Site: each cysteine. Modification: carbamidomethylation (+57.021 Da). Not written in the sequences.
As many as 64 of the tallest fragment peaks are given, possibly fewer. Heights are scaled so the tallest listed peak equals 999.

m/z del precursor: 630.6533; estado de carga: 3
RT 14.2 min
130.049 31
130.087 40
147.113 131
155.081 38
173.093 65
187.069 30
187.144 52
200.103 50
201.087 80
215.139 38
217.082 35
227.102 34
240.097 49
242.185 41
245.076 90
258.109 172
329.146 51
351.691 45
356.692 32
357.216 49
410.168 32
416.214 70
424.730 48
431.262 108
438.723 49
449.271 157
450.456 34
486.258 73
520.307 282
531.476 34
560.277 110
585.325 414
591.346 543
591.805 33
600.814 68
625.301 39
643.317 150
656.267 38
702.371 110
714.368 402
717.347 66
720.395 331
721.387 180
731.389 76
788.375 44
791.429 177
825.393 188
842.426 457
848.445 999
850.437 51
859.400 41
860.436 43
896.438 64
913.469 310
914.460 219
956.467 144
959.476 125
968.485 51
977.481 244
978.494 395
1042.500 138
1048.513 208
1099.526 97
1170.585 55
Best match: KLDEVEQAEGAEAASSKK, very strong
PTMs: none; Precursor mass error: +0.1 ppm; Intensity explained: 75%; From protein: Histone acetyltransferase type B catalytic subunit (SMACR_08892, A0A8S9A613); Protein's organism: Sordaria macrospora
Fragment matches:
  130.087 y1-NH3
  147.113 y1
  173.093 internal AE-CO
  200.103 internal QA
  201.087 internal AE
  217.082 internal DE-CO
  240.097 internal EQ-H2O
  242.185 b2
  245.076 internal DE
  258.109 internal EQ
  329.146 internal EQA
  351.691 y7-H2O²⁺
  357.216 b3
  416.214 y9-NH3²⁺
  424.730 y9²⁺
  431.262 y4-H2O
  449.271 y4
  486.258 b4
  520.307 y5
  585.325 b5
  591.346 y6
  702.371 y7-H2O
  714.368 b6
  720.395 y7
  791.429 y8
  825.393 b7-NH3
  842.426 b7
  848.445 y9
  896.438 b8-NH3
  913.469 b8
  959.476 y10-H2O
  977.481 y10
  1042.500 b9
  1048.513 y11
  1099.526 b10
  1170.585 b11

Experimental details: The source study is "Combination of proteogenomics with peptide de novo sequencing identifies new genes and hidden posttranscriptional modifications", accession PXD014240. Biological source: Sordaria macrospora. Sample conditions: strain: R19027 (wild type); genotype: wild type; genome: PRJNA391581; material: mycelium; time: 7 days; medium: BMM liquid medium; method: trypsin digestion, pH 8. The proteins were cleaved with trypsin.